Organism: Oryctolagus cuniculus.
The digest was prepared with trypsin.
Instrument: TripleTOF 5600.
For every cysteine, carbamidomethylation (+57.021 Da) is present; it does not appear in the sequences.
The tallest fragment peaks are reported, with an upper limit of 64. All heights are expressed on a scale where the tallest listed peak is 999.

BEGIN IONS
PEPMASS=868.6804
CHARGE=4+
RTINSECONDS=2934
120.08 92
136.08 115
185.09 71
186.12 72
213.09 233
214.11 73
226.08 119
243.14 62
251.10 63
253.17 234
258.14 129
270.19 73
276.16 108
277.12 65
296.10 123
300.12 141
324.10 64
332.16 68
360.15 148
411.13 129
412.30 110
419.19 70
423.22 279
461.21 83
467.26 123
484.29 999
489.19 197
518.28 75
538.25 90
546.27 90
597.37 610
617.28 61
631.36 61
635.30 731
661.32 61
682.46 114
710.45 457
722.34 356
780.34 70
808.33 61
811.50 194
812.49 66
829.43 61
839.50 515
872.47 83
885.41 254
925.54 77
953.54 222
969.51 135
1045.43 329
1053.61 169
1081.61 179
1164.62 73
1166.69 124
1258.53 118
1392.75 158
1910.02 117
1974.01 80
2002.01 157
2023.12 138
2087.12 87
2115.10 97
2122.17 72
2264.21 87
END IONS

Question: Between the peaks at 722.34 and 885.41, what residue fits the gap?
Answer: Observed difference: 163.07. Matching residue: tyrosine (Y). Residue mass: 163.06.

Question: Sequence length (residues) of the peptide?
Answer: 28 residues.

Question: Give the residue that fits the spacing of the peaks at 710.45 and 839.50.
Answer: The peaks are 129.05 apart, matching glutamate (E) with residue mass 129.04.

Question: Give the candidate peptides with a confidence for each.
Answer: IRVDILENQLM[+15.9949]DNRFQLVNVCYSPDFEK
Confidence in the match: confident
Other possibilities: -

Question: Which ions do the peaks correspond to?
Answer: [(276.16, "y_2 +EK"), (423.22, "y_3 +F"), (538.25, "y_4 +D"), (635.30, "y_5 +P"), (722.34, "y_6 +S"), (885.41, "y_7 +Y"), (1045.43, "y_8 +C"), (1258.53, "y_10 +NV"), (270.19, "b_2 +IR"), (484.29, "b_4 +VD"), (597.37, "b_5 +I"), (710.45, "b_6 +L"), (839.50, "b_7 +E"), (953.54, "b_8 +N"), (1081.61, "b_9 +Q"), (2002.01, "b_16"), (2115.10, "b_17 +L"), (1164.62, "b_19++ +VN"), (258.14, "y_2-H2O"), (617.28, "y_5-H2O"), (253.17, "b_2-NH3"), (467.26, "b_4-NH3"), (1392.75, "b_12-CH4SO"), (2264.21, "b_19-CH4SO"), (682.46, "a_6"), (811.50, "a_7"), (1053.61, "a_9"), (1974.01, "a_16"), (213.09, "internal PD"), (300.12, "internal SPD"), (324.10, "internal CY"), (360.15, "internal PDF"), (411.13, "internal CYS"), (489.19, "internal PDFE"), (120.08, "immonium F"), (136.08, "immonium Y")]